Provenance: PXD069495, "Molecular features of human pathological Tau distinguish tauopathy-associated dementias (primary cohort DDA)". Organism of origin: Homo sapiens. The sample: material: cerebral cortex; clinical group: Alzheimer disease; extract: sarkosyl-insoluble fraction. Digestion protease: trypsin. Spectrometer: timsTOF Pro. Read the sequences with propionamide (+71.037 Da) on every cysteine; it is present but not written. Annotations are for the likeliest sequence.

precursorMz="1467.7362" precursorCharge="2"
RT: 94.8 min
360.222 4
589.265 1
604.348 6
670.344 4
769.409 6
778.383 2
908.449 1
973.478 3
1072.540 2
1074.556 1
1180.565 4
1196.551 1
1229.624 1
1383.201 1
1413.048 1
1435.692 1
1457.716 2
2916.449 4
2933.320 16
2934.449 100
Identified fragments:
m/z 360.222: y(4)
m/z 604.348: y(6)
m/z 670.344: b(6)
m/z 769.409: b(7)
m/z 778.383: y(7)
m/z 973.478: b(9)
m/z 1072.540: b(10)
m/z 1180.565: y(11)
m/z 2934.449: precursor
Candidate peptides:
  VAEQLEVGM[Oxidation]VGVNEGLISSVECPFGGVK	very likely
Elemental formula: C127H208N32O43S2
Theoretical neutral mass: 2933.4514 Da
Precursor mass error: +2.2 ppm
Explained intensity: 81%
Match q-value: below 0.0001
Residues the ladder does not order: V1-E6, G8-M9, G11-I17, S18-E21, P23-F24, G25-K28